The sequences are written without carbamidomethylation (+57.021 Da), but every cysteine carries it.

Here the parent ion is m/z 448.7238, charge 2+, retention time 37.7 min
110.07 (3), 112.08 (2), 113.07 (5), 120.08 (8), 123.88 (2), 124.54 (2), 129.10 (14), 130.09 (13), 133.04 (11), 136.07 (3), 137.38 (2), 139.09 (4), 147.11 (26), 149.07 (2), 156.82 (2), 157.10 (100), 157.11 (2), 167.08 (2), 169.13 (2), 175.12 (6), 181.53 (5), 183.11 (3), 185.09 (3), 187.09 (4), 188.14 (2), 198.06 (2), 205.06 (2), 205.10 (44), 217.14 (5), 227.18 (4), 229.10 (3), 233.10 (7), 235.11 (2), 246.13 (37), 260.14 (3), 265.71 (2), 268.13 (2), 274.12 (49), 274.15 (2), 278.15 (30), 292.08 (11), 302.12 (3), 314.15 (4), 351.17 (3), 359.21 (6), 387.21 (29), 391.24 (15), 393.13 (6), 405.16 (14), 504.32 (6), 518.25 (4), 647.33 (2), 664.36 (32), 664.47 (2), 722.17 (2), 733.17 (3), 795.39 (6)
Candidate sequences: {"TMCLIMK": "very strong, 99%"}
Modifications: only the fixed ones
Calculated mass: 895.4330 Da
Bond coverage: 6 of 6
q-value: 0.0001
Species: Mus musculus
Residues the ladder does not order: none
Peaks accounted for: 147.11 -> y1+; 278.15 -> y2+; 391.24 -> y3+; 504.32 -> y4+; 664.36 -> y5+; 795.39 -> y6+; 233.10 -> b2+; 393.13 -> b3+; 129.10 -> y1-H2O+; 130.09 -> y1-NH3+; 260.14 -> y2-H2O+; 647.33 -> y5-NH3+; 205.10 -> a2+; 387.21 -> CLI internal; 405.16 -> MCL internal; 518.25 -> MCLI internal; 133.04 -> C(cam) immonium

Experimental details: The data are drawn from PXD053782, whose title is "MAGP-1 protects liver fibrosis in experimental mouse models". The sample analysed here came from Mus musculus. Sample conditions: material: liver extracellular matrix scaffold; genotype: wild type (Mfap2+/+ littermate); treatment: carbon tetrachloride (CCl4) injection; time: 8 weeks of CCl4; extract: decellularized insoluble matrix, in-solution digest. Protein digestion was performed with trypsin. Which instrument and fragmentation? LTQ Orbitrap Elite and HCD.